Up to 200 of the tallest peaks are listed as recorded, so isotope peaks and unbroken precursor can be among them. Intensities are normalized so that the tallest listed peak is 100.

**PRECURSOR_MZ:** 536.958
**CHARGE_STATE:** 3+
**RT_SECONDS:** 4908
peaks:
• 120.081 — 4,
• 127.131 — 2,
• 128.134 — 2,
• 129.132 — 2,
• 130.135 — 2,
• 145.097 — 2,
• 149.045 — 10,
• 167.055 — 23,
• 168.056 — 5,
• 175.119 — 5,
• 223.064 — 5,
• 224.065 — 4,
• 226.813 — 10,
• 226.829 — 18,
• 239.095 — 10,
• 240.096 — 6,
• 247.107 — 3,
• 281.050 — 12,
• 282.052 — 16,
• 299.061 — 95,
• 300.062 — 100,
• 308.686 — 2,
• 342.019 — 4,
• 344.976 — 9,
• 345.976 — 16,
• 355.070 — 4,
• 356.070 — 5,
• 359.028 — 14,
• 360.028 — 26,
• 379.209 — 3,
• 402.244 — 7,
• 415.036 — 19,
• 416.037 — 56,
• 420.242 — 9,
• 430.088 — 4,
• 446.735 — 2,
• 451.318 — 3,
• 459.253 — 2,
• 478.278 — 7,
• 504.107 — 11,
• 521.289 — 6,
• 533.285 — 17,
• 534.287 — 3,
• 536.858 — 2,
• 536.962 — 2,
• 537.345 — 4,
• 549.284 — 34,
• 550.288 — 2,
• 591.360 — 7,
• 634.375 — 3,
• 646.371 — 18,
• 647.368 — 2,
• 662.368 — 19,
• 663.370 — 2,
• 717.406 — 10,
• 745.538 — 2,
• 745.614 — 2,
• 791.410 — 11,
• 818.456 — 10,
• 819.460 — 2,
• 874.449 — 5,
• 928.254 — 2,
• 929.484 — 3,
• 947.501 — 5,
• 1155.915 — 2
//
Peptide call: [TMTpro]-DEIETALMNIR, 99%
PTMs: a TMTpro tag on the N-terminus | Calculated monoisotopic mass: 1607.8513 Da | Intensity explained: 25% | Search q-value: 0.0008 | From protein: Ribosomal protein uS12 methylthiotransferase RimO (rimO, Q6MGT1) | Position in protein: 293-303 | Organism: Bdellovibrio bacteriovorus | Observed mass: 1607.852 Da | Order taken from the database: N9-I10
Assignments: 175.119 [y1], 402.244 [y3], 533.285 [y4], 646.371 [y5], 717.406 [y6], 818.456 [y7], 947.501 [y8], 420.242 [b1], 549.284 [b2], 662.368 [b3], 791.410 [b4], 929.484 [y8-H2O], 874.449 [b5-H2O], 521.289 [a2], 634.375 [a3], 127.131 [reporter], 128.134 [reporter], 129.132 [reporter], 130.135 [reporter], 534.287 [y4 isotope], 550.288 [b2 isotope], 647.368 [y5 isotope], 663.370 [b3 isotope], 819.460 [y7 isotope]

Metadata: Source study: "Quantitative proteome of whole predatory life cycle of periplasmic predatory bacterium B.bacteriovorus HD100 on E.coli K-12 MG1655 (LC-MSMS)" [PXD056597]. Sampled organism(s): Bdellovibrio bacteriovorus HD100. Sample conditions: strain: HD100 and K-12 MG1655; material: cell pellet; genotype: wild type; medium: Ca/HEPES buffer. Proteins were cut into peptides with trypsin. Measurements were performed with Orbitrap Fusion Lumos as the instrument.